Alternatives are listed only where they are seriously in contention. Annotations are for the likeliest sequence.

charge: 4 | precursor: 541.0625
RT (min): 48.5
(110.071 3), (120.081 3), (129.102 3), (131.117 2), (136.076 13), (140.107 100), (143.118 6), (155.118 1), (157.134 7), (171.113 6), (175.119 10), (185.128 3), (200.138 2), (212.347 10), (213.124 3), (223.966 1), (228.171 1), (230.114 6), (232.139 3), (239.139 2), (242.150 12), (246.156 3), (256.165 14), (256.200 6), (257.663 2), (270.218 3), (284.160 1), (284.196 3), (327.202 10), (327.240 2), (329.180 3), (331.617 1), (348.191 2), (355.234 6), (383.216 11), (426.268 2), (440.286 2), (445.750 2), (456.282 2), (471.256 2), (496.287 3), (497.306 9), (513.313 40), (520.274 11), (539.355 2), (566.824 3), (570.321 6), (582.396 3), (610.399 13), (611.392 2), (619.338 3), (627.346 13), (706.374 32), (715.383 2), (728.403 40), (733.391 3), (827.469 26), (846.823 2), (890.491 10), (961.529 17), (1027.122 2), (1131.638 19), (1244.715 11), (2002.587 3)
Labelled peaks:
- H immonium, 110.071
- Y immonium, 136.076
- y1, 175.119
- b2, 242.150
- y2, 246.156
- int. LGL, 284.196
- int. TQV, 329.180
- int. K(prop)LG, 355.234
- y3, 383.216
- int. GLAK(prop), 426.268
- y7 2+, 445.750
- int. LAK(prop)S, 456.282
- b4, 471.256
- y4, 520.274
- b5, 570.321
- y5, 619.338
- y6, 706.374
- b6-H2O, 715.383
- b6, 733.391
- y7, 890.491
- y8, 961.529
- y10, 1131.638
- y11, 1244.715
Interpretation: LQTQVYK(prop)LGLAK(prop)SVHHAR
Chance of being right: 90%
Formula: C98H161N29O26
Mass error: +1.9 ppm
Intensity explained: 34%
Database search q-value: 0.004
Precursor neutral mass: 2160.221 Da

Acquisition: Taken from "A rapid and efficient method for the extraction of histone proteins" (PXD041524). The analysed material came from Saccharomyces cerevisiae. Histones extracted with acidified ethanol and processed by filter-aided sample preparation; peptides separated on home-made C18 column, 56-min acetonitrile gradient, Easy nLC-1000 with Q Exactive HF, data-dependent top-15 HCD. Enzymatic digestion was performed using trypsin. The mass spectrometer was Q Exactive HF.